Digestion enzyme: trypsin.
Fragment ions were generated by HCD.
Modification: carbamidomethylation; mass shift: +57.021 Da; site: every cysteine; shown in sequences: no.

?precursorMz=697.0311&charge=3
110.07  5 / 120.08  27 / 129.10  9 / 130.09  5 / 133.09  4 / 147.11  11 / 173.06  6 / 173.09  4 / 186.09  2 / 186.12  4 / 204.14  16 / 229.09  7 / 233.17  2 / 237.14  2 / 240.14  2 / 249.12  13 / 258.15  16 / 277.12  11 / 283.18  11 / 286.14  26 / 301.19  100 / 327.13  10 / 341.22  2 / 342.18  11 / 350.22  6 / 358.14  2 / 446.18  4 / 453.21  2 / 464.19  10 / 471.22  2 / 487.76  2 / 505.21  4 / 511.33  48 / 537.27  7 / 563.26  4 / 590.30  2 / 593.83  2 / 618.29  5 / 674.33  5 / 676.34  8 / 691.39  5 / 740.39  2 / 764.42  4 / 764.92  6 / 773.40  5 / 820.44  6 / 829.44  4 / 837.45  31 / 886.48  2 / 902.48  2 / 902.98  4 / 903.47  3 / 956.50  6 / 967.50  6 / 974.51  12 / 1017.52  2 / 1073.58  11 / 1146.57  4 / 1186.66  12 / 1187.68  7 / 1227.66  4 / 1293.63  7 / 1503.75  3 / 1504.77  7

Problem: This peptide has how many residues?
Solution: It contains 19 residues.

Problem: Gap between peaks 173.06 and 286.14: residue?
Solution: Observed 113.08, residue mass 113.08, matched to leucine or isoleucine (L/I).

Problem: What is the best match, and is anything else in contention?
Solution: {"DGIFENNIIVHPNDPLPGK": "confident, 99%"}

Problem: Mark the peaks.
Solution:
mz,ion
110.07,imm(H)
120.08,imm(F)
129.10,y(1)-18
130.09,y(1)-17
147.11,y(1)
173.06,b(2)
186.12,y(2)-18
204.14,y(2)
229.09,internal NN
237.14,internal VH
249.12,internal FE-28
258.15,a(3)
277.12,internal FE
283.18,y(3)-18
286.14,b(3)
301.19,y(3)
327.13,internal PND
341.22,internal NII
342.18,internal NNI
350.22,internal IVH
358.14,internal ENN
464.19,internal HPND
471.22,internal ENNI
487.76,y(9)(2+)
505.21,internal FENN
511.33,y(5)
537.27,internal PNDPL
593.83,y(11)(2+)
740.39,y(7)
764.42,y(14)(2+)
764.92,y(14)(2+) isotope
820.44,y(15)-17(2+)
837.45,y(8)
902.48,y(16)(2+)
956.50,y(9)-18
974.51,y(9)
1073.58,y(10)
1186.66,y(11)

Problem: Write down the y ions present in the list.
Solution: y1, y2, y3, y5, y7, y8, y9, y10, y11, y14 and y16.

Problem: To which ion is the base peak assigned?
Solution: The annotation at m/z 301.19 is y(3), which stands for the last 3 residues (PGK), charge 1+.

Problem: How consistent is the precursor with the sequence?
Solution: A theoretical m/z of 697.0286 puts the error at +3.6 ppm.

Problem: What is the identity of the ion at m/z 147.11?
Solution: Peak at m/z 147.11, assigned y(1): the last residue (K), charge 1+.